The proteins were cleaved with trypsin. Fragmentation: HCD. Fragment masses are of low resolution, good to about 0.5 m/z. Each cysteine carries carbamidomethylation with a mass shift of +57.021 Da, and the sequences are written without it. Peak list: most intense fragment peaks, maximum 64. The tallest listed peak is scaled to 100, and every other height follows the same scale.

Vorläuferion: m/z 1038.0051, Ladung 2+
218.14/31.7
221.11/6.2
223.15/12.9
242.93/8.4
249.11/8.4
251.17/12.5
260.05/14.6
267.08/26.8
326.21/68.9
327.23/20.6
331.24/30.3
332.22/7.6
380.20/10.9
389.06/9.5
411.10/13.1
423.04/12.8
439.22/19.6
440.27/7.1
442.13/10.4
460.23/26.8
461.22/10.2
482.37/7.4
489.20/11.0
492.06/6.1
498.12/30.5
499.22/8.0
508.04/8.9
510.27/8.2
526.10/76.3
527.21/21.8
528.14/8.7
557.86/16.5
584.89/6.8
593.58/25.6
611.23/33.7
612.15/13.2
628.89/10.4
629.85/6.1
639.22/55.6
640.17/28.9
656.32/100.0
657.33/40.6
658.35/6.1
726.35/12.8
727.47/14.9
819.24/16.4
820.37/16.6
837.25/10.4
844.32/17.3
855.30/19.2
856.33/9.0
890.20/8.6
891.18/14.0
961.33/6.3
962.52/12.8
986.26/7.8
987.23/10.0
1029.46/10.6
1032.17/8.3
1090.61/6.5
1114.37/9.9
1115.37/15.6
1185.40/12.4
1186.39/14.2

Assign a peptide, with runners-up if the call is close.
MQEHISEMQAAYPVEIAK - near certain

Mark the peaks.
- y2, 218.14
- b2-NH3, 242.93
- b2, 260.05
- y3, 331.24
- b3, 389.06
- y4, 460.23
- y4 iso1, 461.22
- a4, 498.12
- b4-H2O, 508.04
- b4, 526.10
- b4 iso1, 527.21
- b9++, 557.86
- a5 or y11++, 611.23
- b11++, 628.89
- b5, 639.22
- b5 iso1, 640.17
- y6, 656.32
- y6 iso1, 657.33
- b6, 726.35
- b7-H2O, 837.25
- b7, 855.30
- b7 iso1, 856.33
- y9, 961.33
- b8, 986.26
- b9, 1114.37
- b10, 1185.40